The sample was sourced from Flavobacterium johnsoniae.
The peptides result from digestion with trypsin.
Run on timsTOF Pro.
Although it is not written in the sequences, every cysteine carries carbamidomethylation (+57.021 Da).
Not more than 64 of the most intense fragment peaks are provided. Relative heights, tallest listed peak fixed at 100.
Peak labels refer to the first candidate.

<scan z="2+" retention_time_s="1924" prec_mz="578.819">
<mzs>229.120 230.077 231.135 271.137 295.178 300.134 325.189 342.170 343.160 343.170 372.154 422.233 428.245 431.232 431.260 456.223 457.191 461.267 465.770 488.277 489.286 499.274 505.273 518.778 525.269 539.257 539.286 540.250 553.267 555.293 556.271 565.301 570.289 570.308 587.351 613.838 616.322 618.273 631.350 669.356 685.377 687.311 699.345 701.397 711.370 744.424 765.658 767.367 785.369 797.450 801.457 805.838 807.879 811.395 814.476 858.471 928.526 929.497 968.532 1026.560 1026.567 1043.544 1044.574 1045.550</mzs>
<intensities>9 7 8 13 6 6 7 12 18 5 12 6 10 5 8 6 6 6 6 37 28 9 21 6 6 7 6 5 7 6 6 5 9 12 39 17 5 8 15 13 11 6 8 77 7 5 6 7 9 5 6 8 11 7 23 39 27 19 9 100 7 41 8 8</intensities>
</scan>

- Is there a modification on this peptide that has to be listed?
  No.

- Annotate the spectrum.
  229.120: b2 | 343.160: b3 | 431.260: y4 | 488.277: y5 | 553.267: b5-NH3 | 570.289: b5 | 570.308: prec-NH3++ | 587.351: y6 | 669.356: b6 | 701.397: y7 | 797.450: y8-NH3 | 814.476: y8 | 928.526: y9 | 1043.544: y10

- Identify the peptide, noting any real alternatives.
  IDNINVGGQVK (prob. 99%)